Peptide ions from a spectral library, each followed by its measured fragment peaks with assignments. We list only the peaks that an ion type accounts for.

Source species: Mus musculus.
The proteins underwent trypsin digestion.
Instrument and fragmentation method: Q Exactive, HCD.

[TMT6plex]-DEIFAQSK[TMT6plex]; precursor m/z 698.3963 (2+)
120.081 6 imm. F
230.170 97 cleaved tag
345.196 52 b1
376.275 32 y1
446.244 33 a2
463.307 41 y2
474.239 100 b2
559.328 20 a3
574.338 6 y3-NH3
587.322 50 b3
591.365 25 y3
662.402 38 y4
689.390 6 precursor-H2O²⁺
689.883 5 precursor-NH3²⁺
706.396 12 a4
734.390 44 b4
777.431 5 a5
805.427 32 b5
809.470 42 y5
905.488 6 a6
922.554 15 y6
933.486 24 b6
1020.521 7 b7
1051.597 13 y7
Posterior probability: 99%

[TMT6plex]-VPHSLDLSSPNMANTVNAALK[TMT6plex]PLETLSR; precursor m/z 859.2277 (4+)
110.071 18 imm. H
175.119 11 y1
184.108 6 int. PN-CO
201.123 8 int. SL
212.102 30 int. PN
230.170 35 cleaved tag
235.118 7 int. PH
282.178 27 b3²⁺
301.243 6 a1
316.150 6 int. SLD
316.689 20 b4-H2O²⁺
325.694 36 b4²⁺
329.238 25 b1
343.143 10 int. PNM
373.231 7 b5-H2O²⁺
382.236 7 b5²⁺
430.744 12 b6-H2O²⁺
439.749 100 b6²⁺
476.282 8 y4
496.291 13 b7²⁺
530.802 15 b8-H2O²⁺
539.807 6 b8²⁺
563.349 12 b3
574.318 7 b9-H2O²⁺
678.923 6 y10²⁺
688.871 6 b11²⁺
771.462 12 y12²⁺
815.460 22 y7
820.997 8 y13²⁺
871.521 6 y14²⁺
878.491 9 b6
928.541 10 y15²⁺
964.060 10 y16²⁺
1135.128 8 y19²⁺
Posterior probability: 99%

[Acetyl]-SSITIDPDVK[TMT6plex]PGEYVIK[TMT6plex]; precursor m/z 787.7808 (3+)
136.076 13 imm. Y
199.071 12 b2-H2O
230.170 100 cleaved tag
302.171 12 a3
312.155 14 b3-H2O
330.165 14 b3
376.275 64 y1
413.203 32 b4-H2O
431.213 12 b4
489.359 24 y2
588.426 9 y3
669.412 20 int. PDVK[TMT6plex]
696.436 9 y8²⁺
745.969 18 y9²⁺
852.009 36 y11²⁺
1034.606 30 y7
Posterior probability: 99%

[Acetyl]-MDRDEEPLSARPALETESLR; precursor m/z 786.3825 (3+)
102.055 16 imm. E
104.053 20 imm. M
112.087 28 imm. R-NH3
146.063 33 a1
158.092 24 y1-NH3
174.058 25 b1
175.119 100 y1
375.234 35 y3
560.212 20 b4
605.324 23 y5
671.805 26 b11²⁺
689.254 24 b5
690.358 35 y18³⁺
770.427 72 y14²⁺
818.296 84 b6
834.947 17 y15²⁺
876.913 26 b15²⁺
899.469 21 y16²⁺
956.982 20 y17²⁺
991.957 22 b17²⁺
1015.540 87 y9
1028.433 15 b8
Posterior probability: 99%

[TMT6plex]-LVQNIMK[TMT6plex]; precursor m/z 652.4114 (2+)
228.134 4 int. VQ
230.170 100 cleaved tag
243.108 4 int. QN
315.259 29 a1
342.177 4 int. VQN
343.254 52 b1
356.192 3 int. QNI
376.275 28 y1
414.327 7 a2
442.322 26 b2
455.259 3 int. VQNI
507.315 27 y2
542.385 4 a3
570.380 17 b3
620.400 12 y3
643.898 9 precursor-NH3²⁺
656.428 4 a4
684.423 26 b4
734.442 17 y4
769.512 7 a5
797.507 16 b5
845.473 8 y5-NH3
862.500 16 y5
928.547 7 b6
961.568 19 y6
Posterior probability: 99%

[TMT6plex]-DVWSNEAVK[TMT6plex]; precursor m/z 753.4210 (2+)
159.091 6 imm. W
230.170 100 cleaved tag
345.197 88 b1
376.275 68 y1
416.270 29 a2
444.265 47 b2
475.343 20 y2
546.380 25 y3
602.349 10 a3
630.343 23 b3
675.423 11 y4
717.375 12 b4
744.411 5 precursor-H2O²⁺
789.465 11 y5
831.418 12 b5
876.497 23 y6
932.466 8 a6
960.461 25 b6
1031.498 24 b7
1062.576 17 y7
1130.564 12 b8
1161.645 10 y8
Posterior probability: 99%